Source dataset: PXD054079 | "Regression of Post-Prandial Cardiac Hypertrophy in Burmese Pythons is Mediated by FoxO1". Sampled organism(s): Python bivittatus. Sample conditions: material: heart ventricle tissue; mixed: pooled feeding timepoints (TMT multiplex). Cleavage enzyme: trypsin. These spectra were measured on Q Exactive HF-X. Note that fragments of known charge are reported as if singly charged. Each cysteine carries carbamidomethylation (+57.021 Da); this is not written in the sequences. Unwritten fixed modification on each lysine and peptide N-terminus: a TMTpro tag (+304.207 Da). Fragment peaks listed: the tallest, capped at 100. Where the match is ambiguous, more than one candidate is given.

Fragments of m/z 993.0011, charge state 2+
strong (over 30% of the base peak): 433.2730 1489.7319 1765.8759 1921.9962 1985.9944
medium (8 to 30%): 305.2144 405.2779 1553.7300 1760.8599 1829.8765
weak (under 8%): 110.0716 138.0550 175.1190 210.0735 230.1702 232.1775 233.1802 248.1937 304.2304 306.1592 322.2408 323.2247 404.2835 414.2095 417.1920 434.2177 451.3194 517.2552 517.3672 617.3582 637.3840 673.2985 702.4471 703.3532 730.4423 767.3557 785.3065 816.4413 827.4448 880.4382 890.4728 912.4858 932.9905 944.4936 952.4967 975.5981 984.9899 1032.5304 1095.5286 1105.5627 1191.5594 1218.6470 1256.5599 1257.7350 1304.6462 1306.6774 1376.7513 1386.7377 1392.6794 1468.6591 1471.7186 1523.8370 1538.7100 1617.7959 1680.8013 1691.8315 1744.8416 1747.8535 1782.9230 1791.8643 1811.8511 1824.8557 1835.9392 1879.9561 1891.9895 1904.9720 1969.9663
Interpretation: QPSLCSQLSVM(+15.99)QMR (prob. 99%)
Mods: oxidation on M11
Monoisotopic mass: 1983.9865 Da
Share of listed intensity explained: 23%
Backbone bonds with an ion: 9 of 13
Taxon: Python bivittatus
Stretches of unproven order: P2-S3, S6-Q7, S9-M11
Fragment matches:
  433.2730 b1
  405.2779 a1
  305.2144 cleaved tag
  175.1190 y1
  1191.5594 y10-CH4SO
  1218.6470 b8
  730.4423 b4
  1105.5627 b7
  1304.6462 y11-CH4SO
  617.3582 b3
  703.3532 y6-CH4SO
  890.4728 b5
  517.2552 y4-CH4SO
  417.1920 y3-NH3
  767.3557 y6
  816.4413 y7-CH4SO
  1095.5286 y9
  880.4382 y7
  1386.7377 b10-H2O
  434.2177 y3
  944.4936 y8-CH4SO
  702.4471 a4
  306.1592 y2